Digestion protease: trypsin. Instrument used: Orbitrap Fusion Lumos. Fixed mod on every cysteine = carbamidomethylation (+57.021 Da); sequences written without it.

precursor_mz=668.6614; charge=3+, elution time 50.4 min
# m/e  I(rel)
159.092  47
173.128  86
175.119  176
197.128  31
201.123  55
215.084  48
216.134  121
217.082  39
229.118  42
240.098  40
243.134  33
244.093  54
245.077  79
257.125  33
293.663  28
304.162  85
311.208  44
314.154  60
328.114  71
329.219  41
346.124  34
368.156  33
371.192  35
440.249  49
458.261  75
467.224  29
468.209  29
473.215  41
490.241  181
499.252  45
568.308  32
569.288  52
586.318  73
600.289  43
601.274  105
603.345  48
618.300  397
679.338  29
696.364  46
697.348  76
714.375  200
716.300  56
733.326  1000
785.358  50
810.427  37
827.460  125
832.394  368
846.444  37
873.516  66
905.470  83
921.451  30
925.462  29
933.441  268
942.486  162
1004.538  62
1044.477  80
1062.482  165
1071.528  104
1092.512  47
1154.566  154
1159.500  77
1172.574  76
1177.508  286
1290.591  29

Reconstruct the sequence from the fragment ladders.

Precursor: m/z 668.6614; charge: 3+; neutral mass: 2002.962 Da.

y series, read from the C-terminus, starting from water plus a proton (19.018):
y1 175.119: +156.101 = R
y2 304.162: +129.043 = E
y3 490.241: +186.079 = W
y4 618.300: +128.059 = Q
y5 733.326: +115.026 = D
y6 832.394: +99.068 = V
y7 933.441: +101.047 = T
y8 1062.482: +129.041 = E
y9 1177.508: +115.026 = D
y10 1290.591: +113.083 = L/I
From the end of the y ladder to the whole peptide (MH+): 713.38 = an open gap

b ions read from the N-terminal end; the starting point is a proton (1.007):
b2 216.134: +215.127 = possibly K + S (order not shown)
b3 329.219: +113.085 = L/I
b4 458.261: +129.042 = E
b5 586.318: +128.057 = Q
b6 714.375: +128.057 = Q
b7 827.460: +113.085 = L/I
b8 942.486: +115.026 = D
b9 1071.528: +129.042 = E
b10 1172.574: +101.046 = T

So far the sequence reads [215.127]LEQQLDETVDQWER, with masses in place of the unread parts. L = Leu or Ile.

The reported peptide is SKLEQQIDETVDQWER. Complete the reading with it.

Gap 215.127 -> SK (215.127)
Total: 2002.960 Da calculated, 2002.962 Da from the precursor.

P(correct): 99%
Interpreted peaks: y1 at 175.119 | y2 at 304.162 | y3 at 490.241 | y4 at 618.300 | y5 at 733.326 | y6 at 832.394 | y7 at 933.441 | y7++ at 467.224 | y8 at 1062.482 | y9 at 1177.508 | y10 at 1290.591 | b2 at 216.134 | b3 at 329.219 | b4 at 458.261 | b5 at 586.318 | b5++ at 293.663 | b6 at 714.375 | b7 at 827.460 | b8 at 942.486 | b9 at 1071.528 | b10 at 1172.574 | y3-NH3 at 473.215 | y4-H2O at 600.289 | y4-NH3 at 601.274 | y5-NH3 at 716.300 | y8-H2O at 1044.477 | y9-H2O at 1159.500 | b3-H2O at 311.208 | b4-H2O at 440.249 | b5-H2O at 568.308 | b5-NH3 at 569.288 | b6-H2O at 696.364 | b6-NH3 at 697.348 | b7-NH3 at 810.427 | b8-NH3 at 925.462 | b10-H2O at 1154.566 | internal-TV-CO at 173.128 | internal-TV at 201.123 | internal-DE-CO at 217.082 | internal-ID at 229.118 | internal-LE at 243.134 | internal-DQ at 244.093 | internal-DE at 245.077 | internal-QQ at 257.125 | internal-DET-H2O at 328.114 | internal-DET at 346.124 | internal-LEQ at 371.192 | internal-LEQQ at 499.252 | immonium W at 159.092